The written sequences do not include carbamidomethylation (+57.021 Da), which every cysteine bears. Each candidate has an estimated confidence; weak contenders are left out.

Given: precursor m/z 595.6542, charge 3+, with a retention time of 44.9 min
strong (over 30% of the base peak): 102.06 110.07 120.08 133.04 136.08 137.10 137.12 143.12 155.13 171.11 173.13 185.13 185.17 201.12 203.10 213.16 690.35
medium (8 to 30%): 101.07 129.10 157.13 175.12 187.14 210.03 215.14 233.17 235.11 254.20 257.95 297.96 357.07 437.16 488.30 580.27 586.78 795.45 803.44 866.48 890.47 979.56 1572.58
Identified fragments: y1 (155.13), y2 (254.20), y4 (488.30), y6 (690.35), y7 (803.44), y8 (890.47), y1-H2O (137.12), internal-SDYA (437.16), immonium E (102.06), immonium C(cam) (133.04), immonium Y (136.08)
Possible sequences:
* K[Label:13C(6)15N(2)]VIGIECSSISDYAVK[Label:13C(6)15N(2)] - highly likely, 90%
Modifications: a heavy SILAC label on K1 and a heavy SILAC label on K16
Elemental formula: C65[13C]12H129N15[15N]4O26S
Calculated mass: 1783.9361 Da
Precursor mass error: +2.6 ppm
Share of listed intensity explained: 35%
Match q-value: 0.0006
Residues the ladder does not order: K1-S8, S11-D12, Y13-A14

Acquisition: Recorded for this sample: organism: Homo sapiens; hepatitis C virus; strain: Huh7.5; material: cell lysate streptavidin pull-down; extract: biotinylated proteins, streptavidin enrichment, in-gel trypsin digest. Enzyme used for proteolysis: trypsin. How were the spectra acquired? On Q Exactive, using HCD.